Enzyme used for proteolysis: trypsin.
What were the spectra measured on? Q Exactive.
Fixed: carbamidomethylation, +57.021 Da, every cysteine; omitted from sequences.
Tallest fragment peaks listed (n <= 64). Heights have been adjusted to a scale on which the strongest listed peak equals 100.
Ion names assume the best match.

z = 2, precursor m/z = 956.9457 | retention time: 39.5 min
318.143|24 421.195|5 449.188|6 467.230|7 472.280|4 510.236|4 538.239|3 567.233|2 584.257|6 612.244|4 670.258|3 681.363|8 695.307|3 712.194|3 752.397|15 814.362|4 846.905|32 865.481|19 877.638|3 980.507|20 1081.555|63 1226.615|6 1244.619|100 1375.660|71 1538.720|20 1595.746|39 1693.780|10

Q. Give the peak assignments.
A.
* 318.14 = b3
* 449.19 = int PGYM
* 467.23 = y3
* 681.36 = y5
* 752.40 = y6
* 846.91 = y14^2+
* 865.48 = y7
* 980.51 = y8
* 1081.56 = y9
* 1226.62 = y10-H2O
* 1244.62 = y10
* 1375.66 = y11
* 1538.72 = y12
* 1595.75 = y13

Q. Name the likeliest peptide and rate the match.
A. GYPGYMYTDLATIYER
Posterior probability: 99%